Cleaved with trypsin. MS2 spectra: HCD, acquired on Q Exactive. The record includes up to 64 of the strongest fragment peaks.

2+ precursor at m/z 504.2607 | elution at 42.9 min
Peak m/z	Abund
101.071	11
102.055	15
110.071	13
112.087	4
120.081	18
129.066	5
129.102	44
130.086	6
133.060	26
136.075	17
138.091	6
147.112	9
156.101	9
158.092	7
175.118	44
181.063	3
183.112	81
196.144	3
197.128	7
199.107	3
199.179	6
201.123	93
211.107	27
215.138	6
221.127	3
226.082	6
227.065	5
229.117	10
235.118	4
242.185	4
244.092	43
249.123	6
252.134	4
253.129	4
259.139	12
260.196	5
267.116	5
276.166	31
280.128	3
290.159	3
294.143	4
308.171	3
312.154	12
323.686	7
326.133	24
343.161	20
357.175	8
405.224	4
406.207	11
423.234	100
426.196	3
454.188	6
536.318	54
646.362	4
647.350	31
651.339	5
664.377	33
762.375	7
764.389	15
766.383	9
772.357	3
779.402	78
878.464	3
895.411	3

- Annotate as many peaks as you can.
  101.071 Imm-Q; 102.055 a1; 112.087 Imm-R-NH3; 120.081 Imm-F; 158.092 y1-NH3; 175.118 y1; 201.123 a2; 211.107 b2-H2O; 221.127 internal FT-CO; 229.117 b2; 244.092 internal DQ; 249.123 internal FT; 259.139 y2-NH3; 276.166 y2; 323.686 y5-H2O++; 326.133 b3-H2O; 343.161 internal VDQ; 357.175 internal DQI; 405.224 y3-H2O; 406.207 y3-NH3; 423.234 y3; 454.188 b4-H2O; 536.318 y4; 646.362 y5-H2O; 647.350 y5-NH3; 664.377 y5; 762.375 y6-NH3; 779.402 y6; 878.464 y7

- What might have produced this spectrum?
    EVDQIFTR, 0.99

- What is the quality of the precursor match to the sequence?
  Expected m/z 504.2615; deviation -1.5 ppm.

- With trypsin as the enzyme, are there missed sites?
  No.

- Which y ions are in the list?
  y1, y2, y3, y4, y5, y6 and y7.